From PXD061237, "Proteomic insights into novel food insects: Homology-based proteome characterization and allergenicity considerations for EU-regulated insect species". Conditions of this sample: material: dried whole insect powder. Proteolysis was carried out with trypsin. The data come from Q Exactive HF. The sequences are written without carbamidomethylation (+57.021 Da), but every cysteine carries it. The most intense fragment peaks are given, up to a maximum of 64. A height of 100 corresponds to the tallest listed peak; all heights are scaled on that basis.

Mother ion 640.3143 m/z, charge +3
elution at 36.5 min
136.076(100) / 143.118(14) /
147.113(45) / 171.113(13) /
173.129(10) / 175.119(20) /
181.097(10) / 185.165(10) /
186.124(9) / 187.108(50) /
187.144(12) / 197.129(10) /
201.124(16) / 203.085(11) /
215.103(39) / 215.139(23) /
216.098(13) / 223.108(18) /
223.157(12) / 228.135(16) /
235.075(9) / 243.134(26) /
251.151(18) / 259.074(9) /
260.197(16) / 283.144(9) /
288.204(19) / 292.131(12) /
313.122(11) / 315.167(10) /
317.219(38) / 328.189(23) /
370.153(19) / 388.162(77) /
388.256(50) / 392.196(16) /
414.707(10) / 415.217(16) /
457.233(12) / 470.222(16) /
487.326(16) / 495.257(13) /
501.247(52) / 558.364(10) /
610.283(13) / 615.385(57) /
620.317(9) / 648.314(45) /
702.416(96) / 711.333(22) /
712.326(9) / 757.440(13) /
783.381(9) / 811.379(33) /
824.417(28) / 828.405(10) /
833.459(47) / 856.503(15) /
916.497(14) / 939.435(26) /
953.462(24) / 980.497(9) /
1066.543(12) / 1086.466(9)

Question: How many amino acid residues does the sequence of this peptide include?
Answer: Peptide length = 17 residues.

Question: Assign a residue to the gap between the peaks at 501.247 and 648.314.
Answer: Gap of 147.067 observed, consistent with residue mass 147.068 for phenylalanine (F).

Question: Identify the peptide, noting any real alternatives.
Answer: {"SYHIFYQM[Oxidation]MSGAVAGLK": "confident, 98%"}

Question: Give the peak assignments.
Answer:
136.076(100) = immonium Y / 143.118(14) = int(AV-28) /
147.113(45) = y1 / 171.113(13) = int(AV) /
173.129(10) = n/a / 175.119(20) = n/a /
181.097(10) = n/a / 185.165(10) = n/a /
186.124(9) = n/a / 187.108(50) = n/a /
187.144(12) = n/a / 197.129(10) = n/a /
201.124(16) = n/a / 203.085(11) = n/a /
215.103(39) = n/a / 215.139(23) = n/a /
216.098(13) = int(SGA) / 223.108(18) = a2 /
223.157(12) = int(HI-28) / 228.135(16) = int(GAV) /
235.075(9) = n/a / 243.134(26) = n/a /
251.151(18) = int(HI) / 259.074(9) = n/a /
260.197(16) = y2 / 283.144(9) = n/a /
288.204(19) = n/a / 292.131(12) = int(YQ) /
313.122(11) = n/a / 315.167(10) = int(SGAV) /
317.219(38) = y3 / 328.189(23) = n/a /
370.153(19) = b3-18 / 388.162(77) = b3 /
388.256(50) = y4 / 392.196(16) = n/a /
414.707(10) = n/a / 415.217(16) = n/a /
457.233(12) = n/a / 470.222(16) = b7^2+ /
487.326(16) = y5 / 495.257(13) = n/a /
501.247(52) = b4 / 558.364(10) = y6 /
610.283(13) = n/a / 615.385(57) = y7 /
620.317(9) = a5 / 648.314(45) = b5 /
702.416(96) = y8 / 711.333(22) = n/a /
712.326(9) = n/a / 757.440(13) = n/a /
783.381(9) = a6 / 811.379(33) = b6 /
824.417(28) = n/a / 828.405(10) = n/a /
833.459(47) = y9 / 856.503(15) = n/a /
916.497(14) = y10-64 / 939.435(26) = b7 /
953.462(24) = n/a / 980.497(9) = y10 /
1066.543(12) = n/a / 1086.466(9) = b8

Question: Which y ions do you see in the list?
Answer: y1, y2, y3, y4, y5, y6, y7, y8, y9 and y10.

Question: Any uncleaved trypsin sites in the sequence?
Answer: None.

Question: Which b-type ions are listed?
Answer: b3, b4, b5, b6, b7 and b8.